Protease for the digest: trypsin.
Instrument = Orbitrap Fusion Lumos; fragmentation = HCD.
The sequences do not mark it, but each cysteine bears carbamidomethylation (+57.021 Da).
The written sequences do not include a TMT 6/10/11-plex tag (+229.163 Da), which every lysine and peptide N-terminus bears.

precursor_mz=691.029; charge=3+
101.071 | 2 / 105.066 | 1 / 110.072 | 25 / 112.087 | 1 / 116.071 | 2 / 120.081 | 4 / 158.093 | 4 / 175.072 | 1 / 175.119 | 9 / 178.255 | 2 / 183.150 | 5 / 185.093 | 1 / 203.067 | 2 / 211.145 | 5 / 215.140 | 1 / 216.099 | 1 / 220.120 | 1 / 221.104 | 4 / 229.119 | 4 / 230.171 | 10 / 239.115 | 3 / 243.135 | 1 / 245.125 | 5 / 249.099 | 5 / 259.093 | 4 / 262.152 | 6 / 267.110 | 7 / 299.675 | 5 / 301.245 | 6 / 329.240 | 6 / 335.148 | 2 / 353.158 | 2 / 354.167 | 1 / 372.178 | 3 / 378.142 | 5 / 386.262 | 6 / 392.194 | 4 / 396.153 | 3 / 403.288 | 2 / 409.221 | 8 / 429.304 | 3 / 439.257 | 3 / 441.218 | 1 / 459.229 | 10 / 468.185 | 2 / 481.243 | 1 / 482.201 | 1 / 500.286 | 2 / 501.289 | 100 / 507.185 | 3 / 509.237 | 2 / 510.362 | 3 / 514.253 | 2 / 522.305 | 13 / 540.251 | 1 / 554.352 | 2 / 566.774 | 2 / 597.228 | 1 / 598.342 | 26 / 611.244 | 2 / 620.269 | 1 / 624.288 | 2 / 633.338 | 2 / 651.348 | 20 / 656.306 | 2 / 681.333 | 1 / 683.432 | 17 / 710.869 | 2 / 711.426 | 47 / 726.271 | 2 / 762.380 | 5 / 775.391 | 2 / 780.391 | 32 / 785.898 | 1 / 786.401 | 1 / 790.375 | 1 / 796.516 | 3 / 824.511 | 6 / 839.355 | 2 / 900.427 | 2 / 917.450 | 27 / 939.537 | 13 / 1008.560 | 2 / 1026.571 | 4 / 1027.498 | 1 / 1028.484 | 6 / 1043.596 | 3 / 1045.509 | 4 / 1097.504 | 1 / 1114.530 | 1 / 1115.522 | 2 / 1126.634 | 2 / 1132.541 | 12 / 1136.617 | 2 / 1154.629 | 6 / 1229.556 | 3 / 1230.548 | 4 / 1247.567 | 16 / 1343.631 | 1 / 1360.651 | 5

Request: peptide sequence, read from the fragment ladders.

The uncharged mass of the precursor at m/z 691.029 (3+) is 2070.065 Da.

y ladder, starting at 19.018 for water plus a proton, read from the C-terminus:
y1 175.119: +156.101 = R
y2 262.152: +87.033 = S
y3 409.221: +147.069 = F
y4 522.305: +113.084 = L/I
y5 651.348: +129.043 = E
y6 780.391: +129.043 = E
y7 917.450: +137.059 = H
y8 1045.509: +128.059 = Q
y9 1132.541: +87.032 = S
y10 1247.567: +115.026 = D
y11 1360.651: +113.084 = L/I
Gap between the last y ion and the whole peptide (MH+): 710.42 = a gap, left open

b ladder (N-terminus first), start = proton (1.007):
b1 329.240: +328.233 = V with the terminal +229.16
b2 386.262: +57.022 = G
b3 501.289: +115.027 = D
b4 598.342: +97.053 = P
b5 711.426: +113.084 = L/I
b6 824.511: +113.085 = L/I
b7 939.537: +115.026 = D
b8 1026.571: +87.034 = S
b9 1154.629: +128.058 = Q

VGDPLIDSQHEELFSR, calculated mass 2070.058 Da, is the peptide that was matched. These steps cannot tell L from I.

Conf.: 99%
Fragment annotation:
b3: 501.29
b5: 711.43
y6: 780.39
y7: 917.45
b4: 598.34
Imm-H: 110.07
y5: 651.35
a5: 683.43
y10: 1247.57
b7: 939.54
y4: 522.31
y9: 1132.54
cleaved tag: 230.17
y7 2+: 459.23
y1: 175.12
y3: 409.22
int(HE): 267.11
b2: 386.26
b1: 329.24
b9: 1154.63
y8-NH3: 1028.48
b6: 824.51
y2: 262.15
a1: 301.25
int(HE-H2O): 249.10
y11: 1360.65
int(PL-CO): 183.15
int(HEE-H2O): 378.14
y2-NH3: 245.13
int(PL): 211.15
y6-H2O: 762.38
y3-NH3: 392.19
y8: 1045.51
Imm-F: 120.08
int(ID): 229.12
b8: 1026.57
y10-NH3: 1230.55
y1-NH3: 158.09
int(EE): 259.09
int(HE-CO): 239.12
int(HEE): 396.15
a6: 796.52
int(EEL): 372.18
int(DPLI): 439.26
y10-H2O: 1229.56
int(HEEL): 509.24
a9: 1126.63
y5-H2O: 633.34
b8-H2O: 1008.56
b11 2+: 710.87
Imm-Q: 101.07
b12 2+: 775.39
y7-NH3: 900.43
b9-H2O: 1136.62
y9 2+: 566.77
y9-NH3: 1115.52
y10 2+: 624.29
int(SQH): 353.16
int(SQH-H2O): 335.15
y8-H2O 2+: 514.25
int(DS): 203.07
int(DSQH): 468.19
int(SQ): 216.10
y8-H2O: 1027.50
y9-H2O: 1114.53
y13 2+ 13C: 786.40
int(DS-CO): 175.07
y11-NH3: 1343.63
int(EL-CO): 215.14
Imm-R-NH3: 112.09
int(SQHE): 482.20
int(EL): 243.14
y13 2+: 785.90
int(EEL-H2O): 354.17